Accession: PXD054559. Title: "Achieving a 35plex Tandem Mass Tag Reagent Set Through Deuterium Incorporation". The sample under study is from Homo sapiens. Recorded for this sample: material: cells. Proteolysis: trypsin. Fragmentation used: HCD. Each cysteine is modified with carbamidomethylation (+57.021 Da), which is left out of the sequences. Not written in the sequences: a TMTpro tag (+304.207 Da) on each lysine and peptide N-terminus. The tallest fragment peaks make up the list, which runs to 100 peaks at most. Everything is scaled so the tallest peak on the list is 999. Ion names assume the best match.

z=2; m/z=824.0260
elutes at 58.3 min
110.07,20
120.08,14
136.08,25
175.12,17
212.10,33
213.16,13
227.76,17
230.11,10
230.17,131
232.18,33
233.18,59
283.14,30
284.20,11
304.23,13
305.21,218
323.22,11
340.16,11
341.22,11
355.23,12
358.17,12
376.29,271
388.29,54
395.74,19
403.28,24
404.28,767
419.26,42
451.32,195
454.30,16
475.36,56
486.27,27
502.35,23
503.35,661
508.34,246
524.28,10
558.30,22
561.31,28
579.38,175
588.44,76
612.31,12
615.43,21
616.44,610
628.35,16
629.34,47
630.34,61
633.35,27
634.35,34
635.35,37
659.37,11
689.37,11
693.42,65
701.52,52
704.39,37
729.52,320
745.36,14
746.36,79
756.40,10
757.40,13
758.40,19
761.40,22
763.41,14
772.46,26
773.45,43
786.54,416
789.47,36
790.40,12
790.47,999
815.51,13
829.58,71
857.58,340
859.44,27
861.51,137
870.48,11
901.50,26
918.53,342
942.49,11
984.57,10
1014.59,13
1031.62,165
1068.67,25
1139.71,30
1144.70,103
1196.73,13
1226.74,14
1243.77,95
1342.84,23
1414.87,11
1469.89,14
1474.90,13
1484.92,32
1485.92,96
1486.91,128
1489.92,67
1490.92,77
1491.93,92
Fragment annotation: [(451.32, "y1"), (508.34, "y2"), (579.38, "y3"), (693.42, "y4"), (790.47, "y5"), (395.74, "y5²⁺"), (861.51, "y6"), (918.53, "y7"), (1031.62, "y8"), (1144.70, "y9"), (1243.77, "y10"), (404.28, "b1"), (503.35, "b2"), (616.44, "b3"), (729.52, "b4"), (786.54, "b5"), (857.58, "b6"), (1068.67, "b8"), (1139.71, "b9"), (1196.73, "b10"), (773.45, "y5-NH3"), (901.50, "y7-NH3"), (1014.59, "y8-NH3"), (1226.74, "y10-NH3"), (376.29, "a1"), (475.36, "a2"), (588.44, "a3"), (701.52, "a4"), (829.58, "a6"), (815.51, "precursor-NH3²⁺"), (212.10, "internal-PN"), (213.16, "internal-VL"), (283.14, "internal-APN"), (284.20, "internal-LLG"), (340.16, "internal-GAPN"), (355.23, "internal-LLGA"), (305.21, "tag ion")]
Peptide candidates:
1. VVLLGAPNAGK (prob. 0.99)
Modified residues: only the fixed ones
Chemical formula: C63[13C]14H133N15[15N]4O19
Theoretical neutral mass: 1646.0376 Da
Error: -0.1 ppm
Intensity explained: 79%
Cleavages seen: 10 of 10
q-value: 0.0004
Species: Homo sapiens
Observed mass: 1646.037 Da
Residues whose order the peaks leave open: none